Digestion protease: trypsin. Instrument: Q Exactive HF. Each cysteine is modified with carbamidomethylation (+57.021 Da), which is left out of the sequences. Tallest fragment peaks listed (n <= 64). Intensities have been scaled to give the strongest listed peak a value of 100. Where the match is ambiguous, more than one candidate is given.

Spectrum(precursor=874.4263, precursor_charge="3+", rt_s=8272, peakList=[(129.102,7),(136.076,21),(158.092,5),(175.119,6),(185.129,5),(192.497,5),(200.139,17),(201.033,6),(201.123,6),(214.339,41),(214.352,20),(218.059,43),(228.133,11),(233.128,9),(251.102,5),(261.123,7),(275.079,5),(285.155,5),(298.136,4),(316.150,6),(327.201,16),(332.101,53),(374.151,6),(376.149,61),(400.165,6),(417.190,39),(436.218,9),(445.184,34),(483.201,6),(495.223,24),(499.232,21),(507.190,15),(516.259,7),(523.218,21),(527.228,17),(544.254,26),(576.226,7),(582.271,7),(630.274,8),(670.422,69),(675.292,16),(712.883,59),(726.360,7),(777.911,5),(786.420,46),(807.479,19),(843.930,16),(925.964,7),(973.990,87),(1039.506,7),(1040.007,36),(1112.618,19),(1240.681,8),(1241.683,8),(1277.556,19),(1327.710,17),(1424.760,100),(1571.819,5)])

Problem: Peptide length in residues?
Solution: Length: 24 residues.

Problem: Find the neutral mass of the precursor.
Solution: 2620.257 Da [(m/z − 1.00728) × 3].

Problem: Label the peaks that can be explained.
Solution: imm. Y at 136.076, y1-NH3 at 158.092, y1 at 175.119, NI-CO internal at 200.139, b2 at 218.059, NI internal at 228.133, PY-CO internal at 233.128, PY internal at 261.123, CN internal at 275.079, y6-NH3++ at 327.201, b3 at 332.101, PYD internal at 376.149, a4 at 417.190, b4 at 445.184, MPYD internal at 507.190, a5 at 516.259, PYDF internal at 523.218, b5-NH3 at 527.228, b5 at 544.254, y6 at 670.422, b6 at 675.292, y14++ at 712.883, y15-NH3++ at 777.911, y15++ at 786.420, y7 at 807.479, y16++ at 843.930, y18++ at 973.990, y19++ at 1039.506, y10 at 1112.618, y12 at 1240.681, y12 M+1 at 1241.683, y13 at 1327.710, y14 at 1424.760, y15 at 1571.819

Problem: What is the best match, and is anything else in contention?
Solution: GCNIVMPYDFPSGAGTFHPATLLR
Est. probability: 99%

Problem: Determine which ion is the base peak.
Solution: Assignment for m/z 1424.760: y14, i.e. the last 14 residues (PSGAGTFHPATLLR), charge 1+.

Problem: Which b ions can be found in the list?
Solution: b2, b3, b4, b5 and b6.